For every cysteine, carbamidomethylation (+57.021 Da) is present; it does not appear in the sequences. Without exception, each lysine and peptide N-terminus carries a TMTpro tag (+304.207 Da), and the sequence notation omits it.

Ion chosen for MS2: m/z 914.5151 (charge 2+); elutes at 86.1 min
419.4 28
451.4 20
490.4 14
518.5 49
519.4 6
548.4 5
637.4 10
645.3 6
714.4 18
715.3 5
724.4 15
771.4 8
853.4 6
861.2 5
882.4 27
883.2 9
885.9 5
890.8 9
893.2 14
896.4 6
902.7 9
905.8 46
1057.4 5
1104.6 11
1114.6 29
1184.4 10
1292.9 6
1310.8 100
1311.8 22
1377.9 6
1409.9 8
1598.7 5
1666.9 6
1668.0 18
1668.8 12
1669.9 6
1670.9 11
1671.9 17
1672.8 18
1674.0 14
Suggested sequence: NVPVGFGESWK
Certainty: 99%
Modified residues: only the fixed ones | Formula: C73[13C]14H132N16[15N]4O22 | Theoretical neutral mass: 1827.0176 Da | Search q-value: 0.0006 | Taxon: Homo sapiens | Precursor neutral mass: 1827.016 Da | Residues the ladder does not order: P3-V4, F6-E8
Fragment ions:
419.4 28 b1
451.4 20 y1
490.4 14 a2
518.5 49 b2
519.4 6 b2 isotope
548.4 5 unknown
637.4 10 y2
645.3 6 unknown
714.4 18 b4
715.3 5 b4 isotope
724.4 15 y3
771.4 8 b5
853.4 6 unknown
861.2 5 unknown
882.4 27 unknown
883.2 9 unknown
885.9 5 unknown
890.8 9 unknown
893.2 14 unknown
896.4 6 unknown
902.7 9 unknown
905.8 46 precursor-H2O++
1057.4 5 unknown
1104.6 11 b8
1114.6 29 y7
1184.4 10 unknown
1292.9 6 y9-H2O
1310.8 100 y9
1311.8 22 y9 isotope
1377.9 6 b10
1409.9 8 y10
1598.7 5 unknown
1666.9 6 unknown
1668.0 18 unknown
1668.8 12 unknown
1669.9 6 unknown
1670.9 11 unknown
1671.9 17 unknown
1672.8 18 unknown
1674.0 14 unknown

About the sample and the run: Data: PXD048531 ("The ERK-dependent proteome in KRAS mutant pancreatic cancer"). Organism: Homo sapiens. Conditions of this sample: material: cultured cells; health: pancreatic ductal adenocarcinoma (KRAS mutant); extract: total peptides (global proteome); multiplexed conditions: SCH772984 1 uM vs vehicle (DMSO), 1 h and 24 h; fraction: 15. Proteins were proteolysed with trypsin. Spectra from Orbitrap Fusion Lumos, fragmentation method CID. The fragment scans are low resolution (about ±0.5 m/z).